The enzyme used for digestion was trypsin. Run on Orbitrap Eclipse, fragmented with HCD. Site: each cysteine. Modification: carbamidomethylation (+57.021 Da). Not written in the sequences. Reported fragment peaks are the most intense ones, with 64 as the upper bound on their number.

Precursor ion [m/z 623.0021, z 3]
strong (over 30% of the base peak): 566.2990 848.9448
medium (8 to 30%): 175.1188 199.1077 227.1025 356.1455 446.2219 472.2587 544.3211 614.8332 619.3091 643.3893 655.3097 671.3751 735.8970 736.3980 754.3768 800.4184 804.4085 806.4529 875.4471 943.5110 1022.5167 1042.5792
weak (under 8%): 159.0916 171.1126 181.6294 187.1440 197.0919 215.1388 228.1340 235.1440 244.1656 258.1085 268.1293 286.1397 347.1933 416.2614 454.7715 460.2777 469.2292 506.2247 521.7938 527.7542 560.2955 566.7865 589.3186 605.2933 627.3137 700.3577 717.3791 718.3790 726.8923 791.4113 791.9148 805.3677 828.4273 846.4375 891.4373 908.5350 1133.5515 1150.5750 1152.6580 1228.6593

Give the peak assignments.
175.1188  y1 +R
416.2614  y3 +QL
544.3211  y4 +Q
643.3893  y5 +V
806.4529  y6 +Y
943.5110  y7 +H
472.2587  y7^2
1042.5792  y8 +V
521.7938  y8^2
1228.6593  y9 +W
614.8332  y9^2
671.3751  y10^2 +L
735.8970  y11^2 +E
800.4184  y12^2 +E
848.9448  y13^2 +P
566.2990  y13^3
171.1126  b2 +GL
726.8923  y11-H2O^2
791.4113  y12-H2O^2
199.1077  int(PE-CO)
227.1025  int(PE)
228.1340  int(VQ)
356.1455  int(PEE)
469.2292  int(LPEE)
655.3097  int(PEELW)
754.3768  int(PEELWV)
159.0916  immonium W
736.3980  y11^2+i
791.9148  y12-H2O^2+i

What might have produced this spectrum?
GLPEELWVHYVQQLR
Confidence in the match: 99%
Also possible: none
Looks chimeric with: ITGEAFVQFASQELAEK (3+), giving b2 215.1388, y3 347.1933, y4 460.2777, y5 589.3186, b6 619.3091, y6 717.3791, b7 718.3790, y7 804.4085, b8 846.4375, y8 875.4471, y9 1022.5167, y10 1150.5750